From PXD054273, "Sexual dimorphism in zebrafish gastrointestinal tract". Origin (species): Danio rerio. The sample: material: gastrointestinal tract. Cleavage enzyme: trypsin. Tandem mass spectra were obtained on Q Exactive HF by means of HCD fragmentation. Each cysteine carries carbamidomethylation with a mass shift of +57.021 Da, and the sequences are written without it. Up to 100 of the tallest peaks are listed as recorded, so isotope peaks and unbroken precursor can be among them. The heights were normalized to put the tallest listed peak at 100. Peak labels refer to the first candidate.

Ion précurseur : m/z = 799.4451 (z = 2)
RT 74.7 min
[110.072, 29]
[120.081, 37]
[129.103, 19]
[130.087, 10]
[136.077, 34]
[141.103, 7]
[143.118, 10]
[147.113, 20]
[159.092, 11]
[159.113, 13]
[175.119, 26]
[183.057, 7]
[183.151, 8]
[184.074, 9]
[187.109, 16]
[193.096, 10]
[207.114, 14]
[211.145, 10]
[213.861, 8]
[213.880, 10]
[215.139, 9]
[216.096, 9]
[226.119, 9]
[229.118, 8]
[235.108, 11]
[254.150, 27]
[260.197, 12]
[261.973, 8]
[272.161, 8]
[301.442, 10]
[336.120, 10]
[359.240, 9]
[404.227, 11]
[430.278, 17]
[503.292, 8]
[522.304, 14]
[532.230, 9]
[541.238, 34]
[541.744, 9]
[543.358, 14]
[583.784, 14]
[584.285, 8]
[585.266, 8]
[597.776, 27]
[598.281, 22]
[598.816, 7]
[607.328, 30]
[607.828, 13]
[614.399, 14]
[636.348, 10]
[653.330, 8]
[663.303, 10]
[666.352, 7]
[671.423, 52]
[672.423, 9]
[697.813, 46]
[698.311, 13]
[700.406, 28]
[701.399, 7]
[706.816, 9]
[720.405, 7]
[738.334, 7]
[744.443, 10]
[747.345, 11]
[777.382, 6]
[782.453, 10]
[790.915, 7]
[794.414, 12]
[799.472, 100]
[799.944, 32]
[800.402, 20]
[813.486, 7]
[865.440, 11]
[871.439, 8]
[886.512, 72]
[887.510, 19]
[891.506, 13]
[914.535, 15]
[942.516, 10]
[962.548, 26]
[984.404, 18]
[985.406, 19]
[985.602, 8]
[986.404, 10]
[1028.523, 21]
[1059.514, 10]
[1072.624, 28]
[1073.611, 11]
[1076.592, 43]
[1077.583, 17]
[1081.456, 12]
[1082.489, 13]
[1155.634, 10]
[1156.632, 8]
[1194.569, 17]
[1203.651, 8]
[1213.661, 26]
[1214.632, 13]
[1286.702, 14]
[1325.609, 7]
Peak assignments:
* 175.119 = y1 +R
* 404.227 = y4 +TAG
* 503.292 = y5 +V
* 744.443 = y7 +QL
* 891.506 = y8 +F
* 962.548 = y9 +A
* 1076.592 = y10 +N
* 1213.661 = y11 +H
* 607.328 = y11^2+
* 720.405 = y13^2+ +LI
* 272.161 = b3 +ASL
* 522.304 = b5 +IH
* 636.348 = b6 +N
* 598.816 = y11-NH3^2+
* 254.150 = b3-H2O
* 110.072 = Imm-H
* 120.081 = Imm-F
* 607.828 = y11^2+ M+1
Putative peptide: ASLIHNAFQLVTAGR
Chance of being right: 99%
Modifications: none
Precursor error: +1.3 ppm
Intensity explained: 21%
Species: Danio rerio
Precursor neutral mass: 1596.876 Da
Stretches of unproven order: A1-S2, Q9-L10, T12-G14